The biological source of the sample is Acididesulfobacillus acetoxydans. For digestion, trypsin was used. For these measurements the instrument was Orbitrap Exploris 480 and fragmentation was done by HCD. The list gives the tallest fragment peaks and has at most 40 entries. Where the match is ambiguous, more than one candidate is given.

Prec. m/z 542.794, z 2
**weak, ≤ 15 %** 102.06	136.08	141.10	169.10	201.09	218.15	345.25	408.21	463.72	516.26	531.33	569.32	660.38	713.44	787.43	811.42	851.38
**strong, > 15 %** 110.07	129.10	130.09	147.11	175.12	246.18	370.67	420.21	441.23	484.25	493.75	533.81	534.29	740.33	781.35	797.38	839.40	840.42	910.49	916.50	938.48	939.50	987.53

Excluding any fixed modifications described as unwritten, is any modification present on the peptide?
No reportable modification.

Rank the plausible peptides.
- PAENRGDVVK (prob. 0.99)

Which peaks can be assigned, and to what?
102.06 [immonium E]; 129.10 [y1-H2O]; 130.09 [y1-NH3]; 141.10 [a2]; 147.11 [y1]; 169.10 [b2]; 201.09 [AE internal]; 246.18 [y2]; 345.25 [y3]; 370.67 [b7²⁺]; 420.21 [b8²⁺]; 740.33 [b7]; 839.40 [b8]; 916.50 [y8]; 938.48 [b9]; 987.53 [y9]